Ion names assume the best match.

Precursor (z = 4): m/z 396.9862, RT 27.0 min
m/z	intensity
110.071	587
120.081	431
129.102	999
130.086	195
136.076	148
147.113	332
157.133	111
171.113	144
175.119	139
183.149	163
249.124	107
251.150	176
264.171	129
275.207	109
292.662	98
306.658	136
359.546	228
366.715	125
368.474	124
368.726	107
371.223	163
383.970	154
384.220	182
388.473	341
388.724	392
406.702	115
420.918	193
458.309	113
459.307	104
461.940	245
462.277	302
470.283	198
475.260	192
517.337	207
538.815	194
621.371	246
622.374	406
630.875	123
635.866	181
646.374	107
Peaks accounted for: imm(H) at 110.07, y1-H2O at 129.10, y1-NH3 at 130.09, y1 at 147.11, y2 at 275.21, y9^3+ at 359.55, y13^4+ at 368.47, y13^4+ 13C at 368.73, y11^3+ at 420.92, y8^2+ at 470.28, y9^2+ at 538.82, y11^2+ at 630.88, b6 at 646.37
Proposed sequence: NPIALHAELTHLKK
Reliability: 90%
Calculated mass: 1583.9148 Da
Matched intensity: 40%
Bonds covered: 6 of 13
Neutral mass: 1583.916 Da

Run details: Experimental condition: run type: standard; material: synthetic tryptic peptide pool. These are HCD spectra acquired on Orbitrap Fusion ETD. Material: synthetic peptides.